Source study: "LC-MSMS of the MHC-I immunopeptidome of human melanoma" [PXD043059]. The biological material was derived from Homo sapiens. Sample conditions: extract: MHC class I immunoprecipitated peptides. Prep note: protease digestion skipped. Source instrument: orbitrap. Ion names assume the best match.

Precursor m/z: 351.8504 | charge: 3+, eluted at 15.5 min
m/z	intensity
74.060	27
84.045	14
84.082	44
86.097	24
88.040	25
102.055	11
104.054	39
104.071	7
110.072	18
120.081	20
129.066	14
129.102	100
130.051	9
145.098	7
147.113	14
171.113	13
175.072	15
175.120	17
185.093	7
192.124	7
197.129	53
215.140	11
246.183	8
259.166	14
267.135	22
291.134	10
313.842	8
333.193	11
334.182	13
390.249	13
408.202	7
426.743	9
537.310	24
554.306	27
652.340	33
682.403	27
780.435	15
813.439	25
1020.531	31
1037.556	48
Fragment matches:
  175.120 y1
  390.249 y3
  537.310 y4
  652.340 y5
  780.435 y6
  88.040 a1
  175.072 a2
  84.082 Imm-K-NH3
  120.081 Imm-F
Suggested sequence: DSAKDFSKR, very strong, 99%
Elemental formula: C44H72N14O16
Monoisotopic mass: 1052.5251 Da
Mass error: +4.1 ppm
Intensity explained: 24%
Cleavages seen: 5 of 8
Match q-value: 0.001
Taxon: Homo sapiens
Order taken from the database: D1-A3, S7-K8